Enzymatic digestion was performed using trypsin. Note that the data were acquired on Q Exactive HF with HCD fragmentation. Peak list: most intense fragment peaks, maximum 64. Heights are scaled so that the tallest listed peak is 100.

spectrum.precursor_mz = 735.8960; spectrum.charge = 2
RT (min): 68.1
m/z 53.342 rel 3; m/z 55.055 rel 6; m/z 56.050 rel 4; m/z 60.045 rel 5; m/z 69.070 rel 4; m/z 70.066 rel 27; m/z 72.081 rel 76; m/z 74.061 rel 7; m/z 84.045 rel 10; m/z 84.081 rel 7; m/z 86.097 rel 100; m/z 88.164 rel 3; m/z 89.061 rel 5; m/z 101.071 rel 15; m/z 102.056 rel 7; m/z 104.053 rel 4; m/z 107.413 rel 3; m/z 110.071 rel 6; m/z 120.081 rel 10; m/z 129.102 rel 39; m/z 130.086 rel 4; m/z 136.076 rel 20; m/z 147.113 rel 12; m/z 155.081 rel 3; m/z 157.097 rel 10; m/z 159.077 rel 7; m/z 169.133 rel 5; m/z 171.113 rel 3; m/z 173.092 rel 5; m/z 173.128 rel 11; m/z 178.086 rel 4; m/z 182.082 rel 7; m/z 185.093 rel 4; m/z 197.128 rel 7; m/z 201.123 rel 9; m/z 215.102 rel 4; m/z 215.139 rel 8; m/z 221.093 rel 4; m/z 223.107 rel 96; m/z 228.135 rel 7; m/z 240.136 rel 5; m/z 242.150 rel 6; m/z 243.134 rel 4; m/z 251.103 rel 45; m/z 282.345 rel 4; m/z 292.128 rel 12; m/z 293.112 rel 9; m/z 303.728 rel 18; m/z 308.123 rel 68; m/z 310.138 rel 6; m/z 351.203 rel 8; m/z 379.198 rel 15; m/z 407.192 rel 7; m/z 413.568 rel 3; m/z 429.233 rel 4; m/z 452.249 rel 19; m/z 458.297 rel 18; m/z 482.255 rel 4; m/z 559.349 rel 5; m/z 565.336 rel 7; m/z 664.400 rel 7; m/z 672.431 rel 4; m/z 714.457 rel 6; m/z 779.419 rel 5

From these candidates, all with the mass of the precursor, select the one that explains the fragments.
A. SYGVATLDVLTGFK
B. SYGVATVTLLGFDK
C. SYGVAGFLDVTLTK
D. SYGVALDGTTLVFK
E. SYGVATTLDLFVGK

The answer is A. The matched b and y ions number 9 for A, 4 for B, 4 for C, 4 for D and 4 for E.

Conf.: very strong, 99%
Identified fragments: 60.045: a1 | 72.081: imm V | 74.061: imm T | 84.081: imm K-17 | 86.097: imm L/I | 120.081: imm F | 129.102: y1-18 | 130.086: y1-17 | 136.076: imm Y | 147.113: y1 | 155.081: internal-AT-18 | 157.097: internal-GV | 159.077: internal-TG | 171.113: internal-VA | 173.092: internal-AT | 197.128: internal-TL-18 | 215.102: internal-DV | 215.139: internal-TL | 221.093: internal-YG | 223.107: a2 | 228.135: internal-GVA | 251.103: b2 | 308.123: b3 | 351.203: y3 | 379.198: a4 | 407.192: b4 | 429.233: internal-TLDV | 452.249: y4 | 565.336: y5 | 664.400: y6 | 779.419: y7